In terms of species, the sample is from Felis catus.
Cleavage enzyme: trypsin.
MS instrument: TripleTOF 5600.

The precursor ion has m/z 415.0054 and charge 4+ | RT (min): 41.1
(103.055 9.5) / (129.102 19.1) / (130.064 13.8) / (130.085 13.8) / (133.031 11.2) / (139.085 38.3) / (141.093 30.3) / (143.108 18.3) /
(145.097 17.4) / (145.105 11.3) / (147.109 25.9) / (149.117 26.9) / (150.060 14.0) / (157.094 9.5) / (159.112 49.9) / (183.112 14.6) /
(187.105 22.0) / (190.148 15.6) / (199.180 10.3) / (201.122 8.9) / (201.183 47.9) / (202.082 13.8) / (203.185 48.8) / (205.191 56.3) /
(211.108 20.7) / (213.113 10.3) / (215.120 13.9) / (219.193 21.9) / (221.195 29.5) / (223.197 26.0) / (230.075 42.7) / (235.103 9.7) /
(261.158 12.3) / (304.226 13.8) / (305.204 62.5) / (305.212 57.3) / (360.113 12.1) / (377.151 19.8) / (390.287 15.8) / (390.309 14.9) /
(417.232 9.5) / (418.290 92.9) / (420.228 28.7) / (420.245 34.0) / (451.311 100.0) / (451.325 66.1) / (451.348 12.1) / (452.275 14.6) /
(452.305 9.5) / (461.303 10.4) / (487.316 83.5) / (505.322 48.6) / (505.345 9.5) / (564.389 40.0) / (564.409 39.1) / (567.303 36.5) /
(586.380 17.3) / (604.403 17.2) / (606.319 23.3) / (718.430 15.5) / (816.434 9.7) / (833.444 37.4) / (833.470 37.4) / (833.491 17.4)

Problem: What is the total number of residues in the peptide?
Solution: 9 residues in total.

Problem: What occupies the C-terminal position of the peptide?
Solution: Lysine, i.e. K.

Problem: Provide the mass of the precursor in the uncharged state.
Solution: In daltons, 1655.992, from (m/z − 1.00728) × 4.

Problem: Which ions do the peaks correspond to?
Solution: 451.33 y1+; 564.41 y2+; 418.29 b1+; 505.32 b2+; 604.40 b3+; 718.43 b4+; 833.47 b5+; 487.32 b2-H2O+; 586.38 b3-H2O+; 816.43 b5-NH3+; 390.31 a1+; 305.21 intact tag

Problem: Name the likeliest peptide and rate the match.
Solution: [+304.2054]-ISVNDFIIK[+304.2054] (confidence 0.99)